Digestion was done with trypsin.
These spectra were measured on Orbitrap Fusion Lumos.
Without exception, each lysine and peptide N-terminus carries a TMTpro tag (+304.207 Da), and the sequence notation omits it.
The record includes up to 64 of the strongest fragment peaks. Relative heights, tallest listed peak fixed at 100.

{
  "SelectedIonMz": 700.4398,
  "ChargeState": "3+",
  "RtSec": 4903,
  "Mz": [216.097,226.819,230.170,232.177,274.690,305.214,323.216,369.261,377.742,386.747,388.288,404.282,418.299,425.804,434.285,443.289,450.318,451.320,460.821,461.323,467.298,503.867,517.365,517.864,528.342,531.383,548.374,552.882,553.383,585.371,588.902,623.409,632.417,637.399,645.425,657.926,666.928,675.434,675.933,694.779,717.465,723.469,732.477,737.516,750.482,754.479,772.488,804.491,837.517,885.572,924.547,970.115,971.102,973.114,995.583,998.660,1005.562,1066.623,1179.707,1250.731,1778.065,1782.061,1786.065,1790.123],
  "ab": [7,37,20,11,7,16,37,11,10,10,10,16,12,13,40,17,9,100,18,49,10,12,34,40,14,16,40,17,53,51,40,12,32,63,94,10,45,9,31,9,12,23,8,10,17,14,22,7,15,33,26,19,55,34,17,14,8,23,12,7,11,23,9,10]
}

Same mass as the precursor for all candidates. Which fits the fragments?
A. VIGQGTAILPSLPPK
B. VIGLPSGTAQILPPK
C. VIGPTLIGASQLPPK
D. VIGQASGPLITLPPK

VIGPTLIGASQLPPK, candidate C.

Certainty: near certain
Fragment matches:
mz,ion
451.320,y_1 +K
548.374,y_2 +P
274.690,y_2²⁺
645.425,y_3 +P
323.216,y_3²⁺
404.282,b_1 +V
517.365,b_2 +I
772.488,b_5 +GPT
885.572,b_6 +L
998.660,b_7 +I
754.479,b_5-H2O
216.097,GAS internal
305.214,intact tag
Likely co-fragmented peptide: KLAIAASSLWK, charge 3, m/z 700.78; its peaks: y_2 637.399, y_3 750.482, y_4 837.517, y_5 924.547, y_6 995.583, y_7 1066.623, y_8 1179.707